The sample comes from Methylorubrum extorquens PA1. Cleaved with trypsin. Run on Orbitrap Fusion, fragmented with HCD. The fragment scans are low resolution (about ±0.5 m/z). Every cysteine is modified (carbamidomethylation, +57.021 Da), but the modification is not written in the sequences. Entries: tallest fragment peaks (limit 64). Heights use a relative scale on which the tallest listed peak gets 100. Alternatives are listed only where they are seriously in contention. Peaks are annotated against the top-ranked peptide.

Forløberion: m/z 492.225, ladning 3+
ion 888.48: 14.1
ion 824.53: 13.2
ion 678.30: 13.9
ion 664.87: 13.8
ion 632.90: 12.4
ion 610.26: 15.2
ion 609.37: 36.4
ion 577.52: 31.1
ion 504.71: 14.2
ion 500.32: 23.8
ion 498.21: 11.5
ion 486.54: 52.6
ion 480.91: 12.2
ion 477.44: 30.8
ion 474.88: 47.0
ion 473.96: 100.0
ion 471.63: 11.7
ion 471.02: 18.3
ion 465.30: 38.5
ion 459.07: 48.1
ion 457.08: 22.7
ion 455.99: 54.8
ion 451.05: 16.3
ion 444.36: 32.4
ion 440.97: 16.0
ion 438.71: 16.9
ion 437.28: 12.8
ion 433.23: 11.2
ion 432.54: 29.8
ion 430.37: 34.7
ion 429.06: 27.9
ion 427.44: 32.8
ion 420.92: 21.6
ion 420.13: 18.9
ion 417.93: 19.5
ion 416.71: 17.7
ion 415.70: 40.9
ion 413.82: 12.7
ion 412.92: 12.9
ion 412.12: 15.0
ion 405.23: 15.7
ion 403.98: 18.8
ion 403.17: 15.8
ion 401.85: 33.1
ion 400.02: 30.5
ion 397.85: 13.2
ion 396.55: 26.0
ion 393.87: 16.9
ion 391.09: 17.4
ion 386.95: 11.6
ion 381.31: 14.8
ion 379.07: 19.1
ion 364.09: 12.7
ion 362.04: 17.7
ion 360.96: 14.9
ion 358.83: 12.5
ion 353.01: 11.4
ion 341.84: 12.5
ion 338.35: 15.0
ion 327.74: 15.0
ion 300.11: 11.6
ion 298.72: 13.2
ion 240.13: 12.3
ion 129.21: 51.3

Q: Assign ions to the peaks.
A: 498.21 is y4, 888.48 is y7 +EM[Oxidation]N, 609.37 is y10++ +SIE, 358.83 is b6++, 432.54 is b7++ +M[Oxidation], 240.13 is b2-H2O, 486.54 is precursor-H2O+++

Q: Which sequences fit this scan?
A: KESIEEM[Oxidation]NHADR
Probability: 0.95

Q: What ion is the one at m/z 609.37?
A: Peak m/z 609.37 -> y10++: the last 10 residues (SIEEMNHADR), charge 2+.

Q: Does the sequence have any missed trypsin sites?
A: The peptide has 1, after K1.

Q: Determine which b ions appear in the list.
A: b6 and b7.